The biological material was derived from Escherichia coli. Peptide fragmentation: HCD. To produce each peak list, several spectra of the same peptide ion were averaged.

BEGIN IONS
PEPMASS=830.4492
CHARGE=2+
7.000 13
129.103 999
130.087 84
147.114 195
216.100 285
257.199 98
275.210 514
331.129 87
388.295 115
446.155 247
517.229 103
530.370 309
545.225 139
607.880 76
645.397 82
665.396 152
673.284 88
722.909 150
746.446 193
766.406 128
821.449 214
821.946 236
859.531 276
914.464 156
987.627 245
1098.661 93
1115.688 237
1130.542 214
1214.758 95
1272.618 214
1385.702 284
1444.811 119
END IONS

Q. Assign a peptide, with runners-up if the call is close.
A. SQDDVQKLTDAAIKK [almost certain]

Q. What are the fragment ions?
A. 129.103 -> y_1-H2O | 275.210 -> y_2 | 530.370 -> y_5 | 216.100 -> b_2 | 1385.702 -> b_13 | 859.531 -> y_8 | 446.155 -> b_4 | 987.627 -> y_9 | 1115.688 -> y_10 | 821.946 -> prec-NH3^2+ | 1272.618 -> b_12 | 821.449 -> prec-H2O^2+ | 1130.542 -> b_10 | 147.114 -> y_1 | 746.446 -> y_7 | 914.464 -> b_8 | 665.396 -> y_12^2+ | 722.909 -> y_13^2+ | 545.225 -> b_5 | 1444.811 -> y_13 | 388.295 -> y_3 | 517.229 -> a_5 | 257.199 -> y_2-H2O | 1214.758 -> y_11 | 1098.661 -> y_10-NH3 | 673.284 -> b_6 | 331.129 -> b_3 | 130.087 -> y_1-NH3 | 645.397 -> y_6 | 607.880 -> y_11^2+

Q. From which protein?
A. Ribosome-recycling factor (frr, P0A805), residues 156 to 170.